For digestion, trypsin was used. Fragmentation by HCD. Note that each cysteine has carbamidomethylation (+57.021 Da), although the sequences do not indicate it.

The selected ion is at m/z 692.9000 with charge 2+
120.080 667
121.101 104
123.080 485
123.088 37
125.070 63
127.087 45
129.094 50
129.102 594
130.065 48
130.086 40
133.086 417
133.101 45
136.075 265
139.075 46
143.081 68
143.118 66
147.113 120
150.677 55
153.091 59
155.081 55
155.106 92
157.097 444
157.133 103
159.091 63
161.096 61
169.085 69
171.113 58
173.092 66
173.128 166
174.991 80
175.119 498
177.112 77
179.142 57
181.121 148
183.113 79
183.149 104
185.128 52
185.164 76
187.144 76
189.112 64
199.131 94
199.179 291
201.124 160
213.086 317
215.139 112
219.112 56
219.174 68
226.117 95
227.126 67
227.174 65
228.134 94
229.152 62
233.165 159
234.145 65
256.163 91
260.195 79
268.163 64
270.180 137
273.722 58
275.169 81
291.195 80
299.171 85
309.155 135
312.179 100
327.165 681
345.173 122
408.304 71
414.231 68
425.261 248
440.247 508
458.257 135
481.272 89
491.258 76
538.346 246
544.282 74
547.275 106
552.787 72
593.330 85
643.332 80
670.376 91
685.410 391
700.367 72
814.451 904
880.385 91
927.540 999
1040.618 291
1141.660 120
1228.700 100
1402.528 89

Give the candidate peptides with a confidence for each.
#1 (+43.01)-LSTLIEFLLHR - 0.99

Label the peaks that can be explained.
175.12 y1, 312.18 y2, 425.26 y3, 538.35 y4, 685.41 y5, 814.45 y6, 927.54 y7, 1040.62 y8, 1141.66 y9, 1228.70 y10, 157.10 b1, 345.17 b3, 458.26 b4, 226.12 b2-H2O, 327.17 b3-H2O, 440.25 b4-H2O, 129.10 a1, 187.14 int TL-CO, 199.18 int LI-CO, 215.14 int TL, 227.17 int LI, 120.08 imm(F)

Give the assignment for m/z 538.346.
The signal at m/z 538.346 corresponds to y4, namely the last 4 residues (LLHR), charge 1+.